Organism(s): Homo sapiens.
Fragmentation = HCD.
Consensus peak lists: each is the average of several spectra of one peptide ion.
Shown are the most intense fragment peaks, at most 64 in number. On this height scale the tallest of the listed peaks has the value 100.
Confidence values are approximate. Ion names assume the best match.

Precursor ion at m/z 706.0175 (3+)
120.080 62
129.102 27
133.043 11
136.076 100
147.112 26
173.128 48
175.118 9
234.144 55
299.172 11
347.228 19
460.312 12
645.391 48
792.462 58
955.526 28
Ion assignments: 120.080 = immonium F | 129.102 = y1-H2O | 133.043 = immonium C(cam) | 136.076 = immonium Y | 147.112 = y1 | 173.128 = a2 | 234.144 = y2 | 299.172 = int GQL | 347.228 = y3 | 460.312 = y4 | 645.391 = y6 | 792.462 = y7 | 955.526 = y8
Hits:
1. SLNNESGLVSC[+57.0215]YFGQLLSK [highly likely]
PTMs: carbamidomethylation on C11
Calculated mass: 2115.0307 Da
Bond coverage: 7 of 18
Species: Homo sapiens
Residues the ladder does not order: S1-C11, G14-Q15